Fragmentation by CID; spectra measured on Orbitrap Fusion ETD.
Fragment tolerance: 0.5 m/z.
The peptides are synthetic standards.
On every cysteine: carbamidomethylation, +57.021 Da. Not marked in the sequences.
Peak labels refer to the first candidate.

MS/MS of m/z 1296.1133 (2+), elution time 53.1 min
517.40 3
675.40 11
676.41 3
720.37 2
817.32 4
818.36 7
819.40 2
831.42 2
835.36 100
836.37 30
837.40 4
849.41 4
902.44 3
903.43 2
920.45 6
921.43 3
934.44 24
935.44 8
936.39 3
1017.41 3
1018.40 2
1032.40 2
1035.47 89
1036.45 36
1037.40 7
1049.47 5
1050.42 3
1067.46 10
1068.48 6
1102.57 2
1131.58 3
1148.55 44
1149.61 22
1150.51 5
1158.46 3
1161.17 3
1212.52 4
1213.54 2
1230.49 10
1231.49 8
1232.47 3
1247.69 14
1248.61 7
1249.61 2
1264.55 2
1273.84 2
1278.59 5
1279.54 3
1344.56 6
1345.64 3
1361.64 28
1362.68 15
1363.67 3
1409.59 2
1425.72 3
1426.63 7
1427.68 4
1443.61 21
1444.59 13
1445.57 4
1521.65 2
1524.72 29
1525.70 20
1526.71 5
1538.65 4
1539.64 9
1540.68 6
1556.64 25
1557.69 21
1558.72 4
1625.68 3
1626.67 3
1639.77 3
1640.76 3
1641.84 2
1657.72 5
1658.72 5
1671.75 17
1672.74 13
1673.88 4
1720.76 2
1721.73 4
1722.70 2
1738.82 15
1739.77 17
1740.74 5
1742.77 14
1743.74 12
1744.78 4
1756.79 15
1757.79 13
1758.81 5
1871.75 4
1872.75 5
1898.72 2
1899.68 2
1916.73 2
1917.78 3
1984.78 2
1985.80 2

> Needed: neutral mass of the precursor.
Using (m/z − 1.00728) × 2, the mass is 2590.212 Da.

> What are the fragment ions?
y6 675.40, y6 13C 676.41, b6 720.37, y7-H2O 817.32, y7-NH3 818.36, y7-NH3 13C 819.40, b7-H2O 831.42, y7 835.36, y7 13C 836.37, b7 849.41, b8-H2O 902.44, b8 920.45, b8 13C 921.43, y8 934.44, y8 13C 935.44, y9-H2O 1017.41, y9 1035.47, y9 13C 1036.45, b9-H2O 1049.47, b9 1067.46, b9 13C 1068.48, y10-NH3 1131.58, y10 1148.55, y10 13C 1149.61, b10-H2O 1212.52, b10 1230.49, b10 13C 1231.49, y11 1247.69, y11 13C 1248.61, b11 1344.56, b11 13C 1345.64, y12 1361.64, y12 13C 1362.68, b12-H2O 1425.72, b12-NH3 1426.63, b12-NH3 13C 1427.68, b12 1443.61, b12 13C 1444.59, y13 1524.72, y13 13C 1525.70, b13-H2O 1538.65, b13-NH3 1539.64, b13-NH3 13C 1540.68, b13 1556.64, b13 13C 1557.69, b14-H2O 1639.77, b14 1657.72, b14 13C 1658.72, y14 1671.75, y14 13C 1672.74, b15-H2O 1738.82, b15-NH3 1739.77, b15-NH3 13C 1740.74, y15 1742.77, y15 13C 1743.74, b15 1756.79, b15 13C 1757.79, b16 1916.73

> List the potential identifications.
FEQSDLEAFYNVITVCGTNEVR (0.99)